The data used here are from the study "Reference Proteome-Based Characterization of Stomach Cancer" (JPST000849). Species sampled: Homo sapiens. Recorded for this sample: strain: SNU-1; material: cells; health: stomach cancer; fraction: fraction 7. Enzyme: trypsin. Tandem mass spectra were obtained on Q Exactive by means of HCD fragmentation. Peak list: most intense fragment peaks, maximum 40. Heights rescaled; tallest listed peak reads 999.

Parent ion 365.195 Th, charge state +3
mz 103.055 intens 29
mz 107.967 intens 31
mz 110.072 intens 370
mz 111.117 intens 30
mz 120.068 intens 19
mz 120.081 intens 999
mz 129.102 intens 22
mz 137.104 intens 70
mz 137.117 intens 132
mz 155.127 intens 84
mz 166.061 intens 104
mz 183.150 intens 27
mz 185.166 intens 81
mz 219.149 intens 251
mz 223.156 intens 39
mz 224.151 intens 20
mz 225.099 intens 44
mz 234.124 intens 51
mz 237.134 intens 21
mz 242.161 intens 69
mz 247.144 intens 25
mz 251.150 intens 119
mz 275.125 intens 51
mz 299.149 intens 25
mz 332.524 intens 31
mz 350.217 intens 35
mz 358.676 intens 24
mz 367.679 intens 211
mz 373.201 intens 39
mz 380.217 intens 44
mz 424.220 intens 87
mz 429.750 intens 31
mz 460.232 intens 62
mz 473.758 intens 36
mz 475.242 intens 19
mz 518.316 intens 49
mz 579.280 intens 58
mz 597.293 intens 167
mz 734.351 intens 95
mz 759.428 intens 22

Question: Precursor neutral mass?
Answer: Multiplying (m/z − 1.00728) by 3 gives a neutral mass of 1092.563 Da.

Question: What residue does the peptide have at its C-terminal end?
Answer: K (lysine).

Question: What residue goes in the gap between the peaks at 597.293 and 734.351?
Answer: Spacing 137.058 -> histidine (H), residue mass 137.059.

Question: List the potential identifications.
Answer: FVIHHSMSK[Label:13C(6)15N(2)]
Reliability: confident
Close rivals: nothing close

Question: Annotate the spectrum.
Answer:
- 110.072: immonium H
- 120.081: immonium F
- 137.117: y1-H2O
- 155.127: y1
- 219.149: a2
- 223.156: IH-CO internal
- 224.151: y2-H2O
- 225.099: HS internal
- 242.161: y2
- 247.144: b2
- 251.150: IH internal
- 275.125: HH internal
- 299.149: y5++
- 350.217: VIH internal
- 358.676: y6-H2O++
- 367.679: y6++
- 373.201: y3
- 424.220: y7++
- 460.232: y4
- 473.758: y8++
- 475.242: IHHS internal
- 579.280: y5-H2O
- 597.293: y5
- 734.351: y6

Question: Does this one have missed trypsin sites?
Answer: Missed sites: 0.

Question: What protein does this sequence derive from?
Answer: ATP-dependent DNA helicase Q1 (RECQL, P46063), residues 385 to 393.